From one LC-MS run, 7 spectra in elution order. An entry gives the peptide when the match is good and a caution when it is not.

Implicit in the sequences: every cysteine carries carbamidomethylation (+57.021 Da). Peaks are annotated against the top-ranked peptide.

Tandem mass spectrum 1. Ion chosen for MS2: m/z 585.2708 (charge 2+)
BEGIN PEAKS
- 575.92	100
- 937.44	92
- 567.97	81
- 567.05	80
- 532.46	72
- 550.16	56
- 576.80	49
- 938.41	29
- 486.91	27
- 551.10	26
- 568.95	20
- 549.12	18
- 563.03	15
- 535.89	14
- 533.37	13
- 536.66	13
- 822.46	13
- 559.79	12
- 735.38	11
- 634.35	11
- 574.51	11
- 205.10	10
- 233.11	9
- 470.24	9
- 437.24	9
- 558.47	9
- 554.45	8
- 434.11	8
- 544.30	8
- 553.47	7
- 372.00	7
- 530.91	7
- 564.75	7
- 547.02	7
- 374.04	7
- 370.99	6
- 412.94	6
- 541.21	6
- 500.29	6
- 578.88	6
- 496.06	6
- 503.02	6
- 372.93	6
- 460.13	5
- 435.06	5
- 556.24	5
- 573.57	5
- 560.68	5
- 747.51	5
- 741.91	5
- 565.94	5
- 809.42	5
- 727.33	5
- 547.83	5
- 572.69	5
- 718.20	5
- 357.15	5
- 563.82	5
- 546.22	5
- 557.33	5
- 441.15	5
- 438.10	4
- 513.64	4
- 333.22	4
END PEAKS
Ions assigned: 333.22 = y3; 434.11 = y4; 634.35 = y6; 735.38 = y7; 822.46 = y8; 937.44 = y9; 233.11 = b2; 205.10 = a2; 809.42 = a8; 575.92 = precursor-H2O++; 938.41 = y9 isotope
Candidate peptides: {"TMDSTSLTADK": "99%"}
Mods: none | Calculated mass: 1168.5282 Da | Cleavages seen: 6 of 10 | Precursor neutral mass: 1168.527 Da | Stretches of unproven order: T1-M2, S6-L7, A9-K11

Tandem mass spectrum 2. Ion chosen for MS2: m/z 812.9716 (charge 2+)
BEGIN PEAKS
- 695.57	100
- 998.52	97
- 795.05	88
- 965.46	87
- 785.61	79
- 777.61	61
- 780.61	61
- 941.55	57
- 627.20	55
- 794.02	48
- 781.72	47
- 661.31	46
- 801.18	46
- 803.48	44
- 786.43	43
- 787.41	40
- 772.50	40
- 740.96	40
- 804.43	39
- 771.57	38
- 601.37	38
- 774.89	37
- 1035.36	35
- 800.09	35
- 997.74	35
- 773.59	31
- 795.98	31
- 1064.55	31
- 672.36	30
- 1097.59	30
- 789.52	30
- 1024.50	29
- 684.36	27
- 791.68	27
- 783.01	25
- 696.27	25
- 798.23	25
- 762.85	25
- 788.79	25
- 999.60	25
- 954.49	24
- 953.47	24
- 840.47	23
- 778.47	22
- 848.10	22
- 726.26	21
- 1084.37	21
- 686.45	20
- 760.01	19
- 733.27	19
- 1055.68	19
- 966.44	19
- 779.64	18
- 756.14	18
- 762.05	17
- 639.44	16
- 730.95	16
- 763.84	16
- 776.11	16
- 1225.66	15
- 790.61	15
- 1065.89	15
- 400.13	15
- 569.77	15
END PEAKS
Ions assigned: 601.37 = y7; 672.36 = y8; 785.61 = y9; 941.55 = y11; 998.52 = y12; 1097.59 = y13; 1225.66 = y15; 400.13 = b5; 627.20 = b8; 684.36 = b9; 840.47 = b11; 953.47 = b12; 1024.50 = b13; 786.43 = y9 isotope; 999.60 = y12 isotope
Candidate peptides: {"SAAVAGAVGGVLAAAALAGK": "90%"}
Mods: none | Calculated mass: 1623.9308 Da | Cleavages seen: 7 of 19 | Precursor neutral mass: 1623.929 Da | Stretches of unproven order: S1-A5, G6-A7, G10-V11, A14-K20

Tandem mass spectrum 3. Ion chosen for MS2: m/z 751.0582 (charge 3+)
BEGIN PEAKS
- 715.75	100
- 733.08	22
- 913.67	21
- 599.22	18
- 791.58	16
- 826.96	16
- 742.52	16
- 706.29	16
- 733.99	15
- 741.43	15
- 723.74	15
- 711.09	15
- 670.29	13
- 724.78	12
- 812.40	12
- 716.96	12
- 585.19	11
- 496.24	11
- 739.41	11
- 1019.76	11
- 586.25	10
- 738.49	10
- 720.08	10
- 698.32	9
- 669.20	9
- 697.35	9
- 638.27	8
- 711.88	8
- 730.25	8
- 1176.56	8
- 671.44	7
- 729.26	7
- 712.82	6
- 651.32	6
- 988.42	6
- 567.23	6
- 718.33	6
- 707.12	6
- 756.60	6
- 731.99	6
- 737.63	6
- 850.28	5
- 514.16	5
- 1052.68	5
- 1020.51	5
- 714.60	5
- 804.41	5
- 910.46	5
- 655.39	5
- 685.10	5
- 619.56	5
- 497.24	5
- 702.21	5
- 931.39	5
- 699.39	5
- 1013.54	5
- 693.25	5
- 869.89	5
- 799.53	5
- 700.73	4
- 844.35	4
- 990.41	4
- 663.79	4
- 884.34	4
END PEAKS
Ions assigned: 599.22 = y5; 670.29 = y6; 741.43 = y7; 812.40 = y8; 913.67 = y19++; 1019.76 = y21++; 738.49 = b8; 585.19 = b12++; 791.58 = b17++; 826.96 = b18++; 671.44 = y6 isotope
Candidate peptides: {"NVVLPTGGDAMIASLAAAPEPEK": "45%", "NVVLPTGGDAMIASIAAAPEPEK": "45%"}
Precursor neutral mass: 2250.153 Da

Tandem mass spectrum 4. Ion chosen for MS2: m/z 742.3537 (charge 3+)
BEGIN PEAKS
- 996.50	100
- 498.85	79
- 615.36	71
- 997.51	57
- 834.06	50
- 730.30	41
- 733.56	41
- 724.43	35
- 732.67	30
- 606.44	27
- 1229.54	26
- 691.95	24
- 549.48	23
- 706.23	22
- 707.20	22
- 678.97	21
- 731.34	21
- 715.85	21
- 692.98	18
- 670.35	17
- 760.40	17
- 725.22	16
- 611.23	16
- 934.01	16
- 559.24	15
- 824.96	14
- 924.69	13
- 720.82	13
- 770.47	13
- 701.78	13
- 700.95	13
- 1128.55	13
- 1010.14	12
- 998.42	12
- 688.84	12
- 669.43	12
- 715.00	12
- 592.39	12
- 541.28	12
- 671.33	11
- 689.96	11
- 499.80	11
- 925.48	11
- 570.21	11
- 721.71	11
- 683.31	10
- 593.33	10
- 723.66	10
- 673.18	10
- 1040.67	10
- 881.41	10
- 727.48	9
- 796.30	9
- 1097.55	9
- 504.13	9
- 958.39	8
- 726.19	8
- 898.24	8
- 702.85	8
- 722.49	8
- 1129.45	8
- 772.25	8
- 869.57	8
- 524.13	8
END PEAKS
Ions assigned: 570.21 = y4; 683.31 = y5; 770.47 = y6; 996.50 = y8; 498.85 = y8++; 1097.55 = y9; 549.48 = y9++; 678.97 = y11++; 760.40 = y12++; 834.06 = y13++; 934.01 = y15++; 559.24 = b6; 1128.55 = b10; 1229.54 = b11; 615.36 = b11++; 958.39 = b17++; 541.28 = b6-H2O; 881.41 = y7-H2O or y14-H2O++; 1129.45 = b10 isotope
Candidate peptides: {"STGISLFYQMTPESLEMYK": "99%"}
Mods: none | Calculated mass: 2224.0432 Da | Cleavages seen: 10 of 18 | Precursor neutral mass: 2224.039 Da | Stretches of unproven order: S1-I4, S5-L6, Q9-M10, P12-E13, E16-M17, Y18-K19

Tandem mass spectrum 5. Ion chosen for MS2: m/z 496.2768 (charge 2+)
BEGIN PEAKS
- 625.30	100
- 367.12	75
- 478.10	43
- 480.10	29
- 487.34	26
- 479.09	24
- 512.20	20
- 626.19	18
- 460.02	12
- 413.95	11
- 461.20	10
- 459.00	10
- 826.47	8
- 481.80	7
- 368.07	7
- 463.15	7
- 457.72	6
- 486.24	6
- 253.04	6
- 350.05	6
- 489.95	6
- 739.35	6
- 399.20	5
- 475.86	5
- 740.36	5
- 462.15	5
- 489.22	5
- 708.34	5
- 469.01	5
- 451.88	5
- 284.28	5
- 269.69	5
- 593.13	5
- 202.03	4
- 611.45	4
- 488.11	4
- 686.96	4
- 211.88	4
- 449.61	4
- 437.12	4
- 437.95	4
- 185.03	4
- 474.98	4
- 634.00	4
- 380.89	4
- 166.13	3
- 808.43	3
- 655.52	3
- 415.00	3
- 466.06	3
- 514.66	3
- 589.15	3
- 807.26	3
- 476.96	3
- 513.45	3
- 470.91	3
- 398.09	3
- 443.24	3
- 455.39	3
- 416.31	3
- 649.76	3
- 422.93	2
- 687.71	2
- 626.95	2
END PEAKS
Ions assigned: 166.13 = y1; 253.04 = y2; 367.12 = y3; 480.10 = y4; 708.34 = y6; 807.26 = y7; 185.03 = b2; 399.20 = b4; 512.20 = b5; 625.30 = b6; 739.35 = b7; 826.47 = b8; 350.05 = y3-NH3; 463.15 = y4-NH3; 808.43 = b8-H2O; 487.34 = precursor-H2O++; 368.07 = y3 isotope; 626.19 = b6 isotope
Candidate peptides: {"ALVDLINSF": "99%"}
Mods: none | Calculated mass: 990.5386 Da | Cleavages seen: 7 of 8 | Precursor neutral mass: 990.539 Da | Stretches of unproven order: A1-L2

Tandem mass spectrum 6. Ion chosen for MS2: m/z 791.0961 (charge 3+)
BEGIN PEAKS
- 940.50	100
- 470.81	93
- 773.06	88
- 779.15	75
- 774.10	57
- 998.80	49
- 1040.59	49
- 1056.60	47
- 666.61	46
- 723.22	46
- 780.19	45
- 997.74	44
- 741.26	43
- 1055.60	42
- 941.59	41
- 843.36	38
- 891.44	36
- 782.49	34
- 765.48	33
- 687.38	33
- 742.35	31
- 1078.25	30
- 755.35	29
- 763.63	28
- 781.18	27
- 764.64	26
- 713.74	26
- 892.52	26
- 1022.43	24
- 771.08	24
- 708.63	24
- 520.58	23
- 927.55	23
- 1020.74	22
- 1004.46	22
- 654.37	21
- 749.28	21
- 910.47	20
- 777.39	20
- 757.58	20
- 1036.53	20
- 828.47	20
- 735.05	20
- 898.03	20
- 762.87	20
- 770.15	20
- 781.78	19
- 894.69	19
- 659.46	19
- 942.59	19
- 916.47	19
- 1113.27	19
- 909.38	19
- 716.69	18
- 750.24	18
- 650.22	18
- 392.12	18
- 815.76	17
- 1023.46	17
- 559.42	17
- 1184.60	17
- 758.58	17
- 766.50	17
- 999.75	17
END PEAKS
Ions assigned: 559.42 = y5; 687.38 = y6; 940.50 = y9; 470.81 = y9++; 1055.60 = y10; 1184.60 = y11; 666.61 = y12++; 723.22 = y13++; 815.76 = y15++; 916.47 = y17++; 1036.53 = y19++; 741.26 = b7; 828.47 = b8; 927.55 = b9; 1040.59 = b10; 716.69 = b13++; 910.47 = b9-NH3; 898.03 = b17-H2O++; 843.36 = y8 or b16++; 1113.27 = b21++ or y21-NH3++; 941.59 = y9 isotope
Candidate peptides: {"EAVLQTVSVIFEDPGVQDLLAK": "99%"}
Mods: none | Calculated mass: 2370.2682 Da | Cleavages seen: 11 of 21 | Precursor neutral mass: 2370.266 Da | Stretches of unproven order: E1-V3, L4-Q5, T6-V7, P14-V16, D18-K22

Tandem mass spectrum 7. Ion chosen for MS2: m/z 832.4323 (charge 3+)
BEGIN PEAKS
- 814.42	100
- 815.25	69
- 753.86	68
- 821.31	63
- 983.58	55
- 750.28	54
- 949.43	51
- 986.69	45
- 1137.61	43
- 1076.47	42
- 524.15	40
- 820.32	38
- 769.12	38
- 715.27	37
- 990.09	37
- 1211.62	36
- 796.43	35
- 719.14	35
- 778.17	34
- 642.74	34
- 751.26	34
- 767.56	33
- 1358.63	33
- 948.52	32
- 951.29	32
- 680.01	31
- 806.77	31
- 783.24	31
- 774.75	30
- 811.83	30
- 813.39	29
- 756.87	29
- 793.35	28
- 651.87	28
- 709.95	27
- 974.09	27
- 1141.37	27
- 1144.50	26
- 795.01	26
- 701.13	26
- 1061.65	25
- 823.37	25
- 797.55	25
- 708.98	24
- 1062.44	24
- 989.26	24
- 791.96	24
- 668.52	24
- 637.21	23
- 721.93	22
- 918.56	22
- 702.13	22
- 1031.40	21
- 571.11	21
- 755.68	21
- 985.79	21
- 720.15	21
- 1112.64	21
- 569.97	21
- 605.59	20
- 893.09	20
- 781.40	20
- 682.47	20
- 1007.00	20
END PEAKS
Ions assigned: 524.15 = y4; 637.21 = y5; 750.28 = y6; 821.31 = y7; 989.26 = y9; 1076.47 = y10; 1031.40 = b10; 1144.50 = b11; 753.86 = b15++; 986.69 = b20++; 793.35 = b16-H2O++; 751.26 = y6 isotope
Candidate peptides: {"VPDSTTLIFGIGSMSPAALLYDAR": "90%"}
Mods: none | Calculated mass: 2494.2778 Da | Cleavages seen: 8 of 23 | Precursor neutral mass: 2494.275 Da | Stretches of unproven order: V1-G10, G12-M14, P16-A17, Y21-R24

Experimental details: The digestion used trypsin. Fragment ions were generated by CID. Fragment m/z values are accurate only to about 0.5.